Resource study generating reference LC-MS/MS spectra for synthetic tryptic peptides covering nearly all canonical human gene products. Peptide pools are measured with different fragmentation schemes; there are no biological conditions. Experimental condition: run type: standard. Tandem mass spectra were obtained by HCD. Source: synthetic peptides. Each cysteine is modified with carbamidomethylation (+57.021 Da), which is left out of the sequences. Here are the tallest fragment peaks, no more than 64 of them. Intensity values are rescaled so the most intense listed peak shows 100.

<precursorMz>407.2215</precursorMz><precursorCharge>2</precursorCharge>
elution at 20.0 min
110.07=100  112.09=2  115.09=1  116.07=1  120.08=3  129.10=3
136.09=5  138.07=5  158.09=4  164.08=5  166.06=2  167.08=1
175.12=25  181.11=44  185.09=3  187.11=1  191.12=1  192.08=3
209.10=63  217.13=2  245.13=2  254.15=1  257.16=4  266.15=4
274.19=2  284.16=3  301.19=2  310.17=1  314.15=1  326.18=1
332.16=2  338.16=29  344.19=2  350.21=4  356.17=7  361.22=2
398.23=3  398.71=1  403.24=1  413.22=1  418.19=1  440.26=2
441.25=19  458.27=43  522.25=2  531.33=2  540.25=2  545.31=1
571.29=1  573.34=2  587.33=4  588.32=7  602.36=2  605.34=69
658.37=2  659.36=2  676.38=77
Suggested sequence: HAFPSVR, 0.99
Modified residues: none; Monoisotopic mass: 812.4293 Da; Bonds covered: 6 of 6
Labelled peaks: immonium H 110.07, immonium R-NH3 112.09, immonium F 120.08, y(1)-NH3 158.09, int(PS-H2O) 167.08, y(1) 175.12, a(2) 181.11, int(PS) 185.09, int(SV) 187.11, b(2) 209.10, int(FP-CO) 217.13, int(FP) 245.13, y(2)-NH3 257.16, int(PSV-H2O) 266.15, y(2) 274.19, int(PSV) 284.16, int(FPS-H2O) 314.15, int(FPS) 332.16, b(3)-H2O 338.16, y(3)-NH3 344.19, b(3) 356.17, y(3) 361.22, y(4)-H2O 440.26, y(4)-NH3 441.25, y(4) 458.27, b(5)-H2O 522.25, b(5) 540.25, y(5)-H2O 587.33, y(5)-NH3 588.32, y(5) 605.34, y(6)-H2O 658.37, y(6)-NH3 659.36, y(6) 676.38